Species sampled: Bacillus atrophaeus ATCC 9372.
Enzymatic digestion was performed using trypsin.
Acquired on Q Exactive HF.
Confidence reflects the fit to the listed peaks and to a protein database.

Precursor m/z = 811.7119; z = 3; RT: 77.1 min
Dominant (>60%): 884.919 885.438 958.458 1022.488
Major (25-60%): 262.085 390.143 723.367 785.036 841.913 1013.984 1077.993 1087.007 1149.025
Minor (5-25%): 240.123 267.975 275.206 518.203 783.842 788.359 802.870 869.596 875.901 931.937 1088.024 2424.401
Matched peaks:
  262.085 b2
  275.206 y2
  390.143 b3
  518.203 b4
  723.367 y6
  884.919 y15^2
  958.458 y16^2
  1013.984 y17-17^2
  1022.488 y17^2
  1077.993 y18-17^2
Leading candidate: M(ox)NQQFSSLERDNMLSEMTKK, probability 90%
Modified residues: oxidation on M1
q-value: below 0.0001
Organism: Bacillus atrophaeus